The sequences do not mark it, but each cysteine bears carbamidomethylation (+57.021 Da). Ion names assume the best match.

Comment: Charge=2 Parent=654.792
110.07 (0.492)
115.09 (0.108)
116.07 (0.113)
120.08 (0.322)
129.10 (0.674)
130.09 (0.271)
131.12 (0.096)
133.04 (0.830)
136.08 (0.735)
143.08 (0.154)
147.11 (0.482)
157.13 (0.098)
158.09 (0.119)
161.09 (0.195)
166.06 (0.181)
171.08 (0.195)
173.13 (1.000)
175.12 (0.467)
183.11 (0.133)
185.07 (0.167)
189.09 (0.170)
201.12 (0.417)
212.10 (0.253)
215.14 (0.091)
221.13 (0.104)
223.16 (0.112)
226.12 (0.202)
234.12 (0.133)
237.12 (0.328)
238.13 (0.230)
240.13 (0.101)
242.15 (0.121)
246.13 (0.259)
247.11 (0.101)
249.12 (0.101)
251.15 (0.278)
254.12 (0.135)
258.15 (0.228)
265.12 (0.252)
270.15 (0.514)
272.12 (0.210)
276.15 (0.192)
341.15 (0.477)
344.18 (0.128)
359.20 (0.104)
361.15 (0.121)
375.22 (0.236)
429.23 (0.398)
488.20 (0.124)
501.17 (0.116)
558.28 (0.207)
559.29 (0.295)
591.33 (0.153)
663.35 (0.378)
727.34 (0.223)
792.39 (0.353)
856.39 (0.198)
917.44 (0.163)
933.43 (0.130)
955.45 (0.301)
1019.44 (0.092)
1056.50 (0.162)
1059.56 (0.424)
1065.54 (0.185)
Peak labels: 175.12 y1; 727.34 y5; 856.39 y6; 1019.44 y7; 189.09 b2; 158.09 y1-NH3; 663.35 y5-CH4SO; 792.39 y6-CH4SO; 955.45 y7-CH4SO; 1056.50 y8-CH4SO; 171.08 b2-H2O; 272.12 b3-H2O; 161.09 a2; 136.08 Y immonium
Top hit: TSTYEYLEM(ox)R (0.99)
Chemical formula: C56H85N13O21S; Theoretical neutral mass: 1307.5704 Da; Matched intensity: 23%; Bonds covered: 5 of 9; Measured neutral mass: 1307.569 Da; Residues the ladder does not order: T1-S2, Y6-M9

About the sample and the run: The study covers Spodoptera frugiperda and Trichoplusia ni. The peptides come from proteins digested with trypsin. Fragments with a clear isotope pattern were recalculated as singly charged ions.